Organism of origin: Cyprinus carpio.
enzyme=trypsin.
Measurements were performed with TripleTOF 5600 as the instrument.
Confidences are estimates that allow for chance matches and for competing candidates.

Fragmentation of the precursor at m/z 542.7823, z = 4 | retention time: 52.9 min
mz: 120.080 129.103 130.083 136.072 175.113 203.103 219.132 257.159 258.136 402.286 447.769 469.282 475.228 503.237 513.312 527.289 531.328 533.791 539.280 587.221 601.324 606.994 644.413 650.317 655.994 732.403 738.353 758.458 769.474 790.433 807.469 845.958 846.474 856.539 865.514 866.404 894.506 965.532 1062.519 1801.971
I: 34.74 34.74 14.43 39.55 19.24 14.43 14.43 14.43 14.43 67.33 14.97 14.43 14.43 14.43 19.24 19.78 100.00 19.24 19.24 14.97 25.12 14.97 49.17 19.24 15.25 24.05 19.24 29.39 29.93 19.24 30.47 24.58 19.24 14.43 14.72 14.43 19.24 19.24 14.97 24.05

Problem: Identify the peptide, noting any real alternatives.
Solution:
1. TTM(+15.99)QNLNDRLASYLEKVR, probability 98%

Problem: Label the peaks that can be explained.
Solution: 203.103 = b2, 257.159 = y2-NH3, 402.286 = y3, 513.312 = y4-H2O, 531.328 = y4, 606.994 = y15^3, 644.413 = y5, 732.403 = y12^2, 790.433 = y6-NH3, 807.469 = y6, 845.958 = y14^2, 894.506 = y7, 965.532 = y8, 1801.971 = y15-NH3

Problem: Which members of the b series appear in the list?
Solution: b2.

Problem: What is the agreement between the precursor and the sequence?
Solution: The expected m/z is 542.7837, making the error -2.5 ppm.

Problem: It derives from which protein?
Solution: Keratin, type I cytoskeletal 19-like (LOC109047303, A0A8C2CX00), residues 84 to 101.

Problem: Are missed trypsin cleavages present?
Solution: 2; cleavage was missed after R9 and K16.